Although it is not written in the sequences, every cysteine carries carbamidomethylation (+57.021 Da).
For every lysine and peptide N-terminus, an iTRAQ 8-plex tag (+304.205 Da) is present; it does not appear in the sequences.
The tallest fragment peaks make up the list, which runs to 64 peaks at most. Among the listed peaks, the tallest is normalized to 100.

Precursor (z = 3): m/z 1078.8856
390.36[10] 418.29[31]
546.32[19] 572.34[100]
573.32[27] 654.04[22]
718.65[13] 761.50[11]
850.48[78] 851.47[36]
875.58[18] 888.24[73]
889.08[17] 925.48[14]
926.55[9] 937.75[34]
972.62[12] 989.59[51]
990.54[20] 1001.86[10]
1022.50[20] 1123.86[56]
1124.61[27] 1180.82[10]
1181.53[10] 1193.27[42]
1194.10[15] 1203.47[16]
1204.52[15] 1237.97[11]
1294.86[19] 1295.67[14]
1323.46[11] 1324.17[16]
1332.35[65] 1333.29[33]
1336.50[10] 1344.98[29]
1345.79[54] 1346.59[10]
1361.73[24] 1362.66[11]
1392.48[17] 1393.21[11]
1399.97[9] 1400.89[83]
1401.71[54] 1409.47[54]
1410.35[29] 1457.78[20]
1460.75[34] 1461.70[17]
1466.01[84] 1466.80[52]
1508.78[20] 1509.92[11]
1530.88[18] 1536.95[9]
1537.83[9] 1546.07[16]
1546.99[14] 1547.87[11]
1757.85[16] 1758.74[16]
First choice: IQTNNNPFQVPIEEQRGDYDLNAVR
Conf.: very strong
Competing matches: none found
Modifications: only the fixed ones; Precursor mass error: -0.7 ppm; Backbone bonds with an ion: 15 of 24; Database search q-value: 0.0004; Protein: Transcription factor p65 (Rela, Q7TQN4); Protein positions: 134-158; Order taken from the database: P7-F8, P11-E13, Q15-R16, G17-D18, Y19-D20, L21-V24
Matched peaks: 390.36 a1, 418.29 b1, 546.32 b2, 572.34 y5, 573.32 y5 iso1, 654.04 y11++, 718.65 y12++, 761.50 b4, 850.48 y7, 851.47 y7 iso1, 875.58 b5, 888.24 y15++, 937.75 y16++, 989.59 b6, 990.54 b6 iso1, 1001.86 y17++, 1022.50 y9, 1123.86 y19++, 1180.82 y20++, 1193.27 b18++, 1237.97 y21++, 1294.86 y22++, 1332.35 b20++, 1344.98 y23++, 1361.73 b9, 1362.66 b9 iso1, 1409.47 y24++, 1460.75 b10, 1461.70 b10 iso1, 1530.88 b24++, 1757.85 y15-NH3, 1758.74 y15-NH3 iso1

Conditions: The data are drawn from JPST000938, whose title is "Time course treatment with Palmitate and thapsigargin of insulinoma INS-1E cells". Taxon: Rattus rattus. Recorded for this sample: material: INS-1E insulinoma cells; strain: INS-1E. Protein cleavage by trypsin. MS/MS on LTQ Orbitrap Velos, fragmentation by CID. Fragment tolerance: 0.5 m/z.